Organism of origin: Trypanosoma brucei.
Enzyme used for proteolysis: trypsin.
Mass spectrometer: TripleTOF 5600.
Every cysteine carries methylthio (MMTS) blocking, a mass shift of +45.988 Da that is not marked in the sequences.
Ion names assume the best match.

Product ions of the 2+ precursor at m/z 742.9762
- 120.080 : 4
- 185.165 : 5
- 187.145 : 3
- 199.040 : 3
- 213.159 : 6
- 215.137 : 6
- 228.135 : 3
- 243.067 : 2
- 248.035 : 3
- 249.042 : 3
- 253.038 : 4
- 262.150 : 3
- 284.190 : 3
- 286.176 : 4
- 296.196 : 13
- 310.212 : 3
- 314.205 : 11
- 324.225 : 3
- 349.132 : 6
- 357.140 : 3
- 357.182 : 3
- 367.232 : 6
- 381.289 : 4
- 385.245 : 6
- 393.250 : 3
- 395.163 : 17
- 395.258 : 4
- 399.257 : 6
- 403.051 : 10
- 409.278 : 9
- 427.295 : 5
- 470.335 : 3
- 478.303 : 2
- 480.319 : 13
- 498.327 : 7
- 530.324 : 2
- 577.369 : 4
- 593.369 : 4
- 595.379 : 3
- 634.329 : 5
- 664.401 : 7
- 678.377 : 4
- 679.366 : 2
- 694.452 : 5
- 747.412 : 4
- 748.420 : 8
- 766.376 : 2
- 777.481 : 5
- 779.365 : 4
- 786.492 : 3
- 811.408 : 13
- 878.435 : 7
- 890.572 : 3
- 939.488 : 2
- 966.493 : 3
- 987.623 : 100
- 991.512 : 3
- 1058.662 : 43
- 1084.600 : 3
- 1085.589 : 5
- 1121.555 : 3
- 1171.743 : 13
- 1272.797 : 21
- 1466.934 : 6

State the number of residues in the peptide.
A total of 14 residues.

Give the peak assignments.
ion	m/z
y3 +VFK	393.250
y5 +TV	593.369
y6 +A	664.401
y7 +I	777.481
y8 +L	890.572
y9 +P	987.623
y10 +A	1058.662
y11 +I	1171.743
y12 +T	1272.797
b2 +VL	213.159
b3 +T	314.205
b4 +I	427.295
b5 +A	498.327
b6 +P	595.379
b3-H2O	296.196
b4-H2O	409.278
b5-H2O	480.319
b6-H2O	577.369
a2	185.165
a5	470.335
LT-CO internal	187.145
LT internal	215.137
TIA internal	286.176
PLI internal	324.225
IATV internal	385.245
LTIA internal	399.257
imm F	120.080

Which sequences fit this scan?
* VLTIAPLIATVVFK - 99%